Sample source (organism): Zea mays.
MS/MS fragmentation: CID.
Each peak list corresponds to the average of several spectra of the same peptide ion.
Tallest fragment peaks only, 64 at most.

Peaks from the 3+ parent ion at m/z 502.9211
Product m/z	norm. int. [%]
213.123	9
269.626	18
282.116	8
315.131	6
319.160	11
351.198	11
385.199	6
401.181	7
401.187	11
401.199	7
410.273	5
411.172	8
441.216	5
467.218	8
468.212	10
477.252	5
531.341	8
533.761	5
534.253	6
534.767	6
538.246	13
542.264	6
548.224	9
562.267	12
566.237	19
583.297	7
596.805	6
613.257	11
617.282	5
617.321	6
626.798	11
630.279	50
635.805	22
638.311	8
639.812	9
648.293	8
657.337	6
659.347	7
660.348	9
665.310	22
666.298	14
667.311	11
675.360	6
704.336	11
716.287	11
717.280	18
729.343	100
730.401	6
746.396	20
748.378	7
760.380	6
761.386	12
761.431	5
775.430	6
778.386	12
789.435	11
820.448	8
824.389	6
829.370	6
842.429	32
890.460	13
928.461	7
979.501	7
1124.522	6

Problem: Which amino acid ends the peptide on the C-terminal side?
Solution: The residue is arginine (R).

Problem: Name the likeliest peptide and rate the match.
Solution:
  VHFGSHLVYYER	0.99

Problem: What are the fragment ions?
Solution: 729.34 y5, 630.28 y4, 842.43 y6, 635.81 y10++, 665.31 b6, 562.27 y9++, 778.39 b7, 626.80 y10-H2O++, 613.26 y4-NH3, 704.34 y11++, 467.22 y3, 282.12 internal GSH, 979.50 y7, 760.38 b7-H2O, 441.22 b4, 533.76 y8++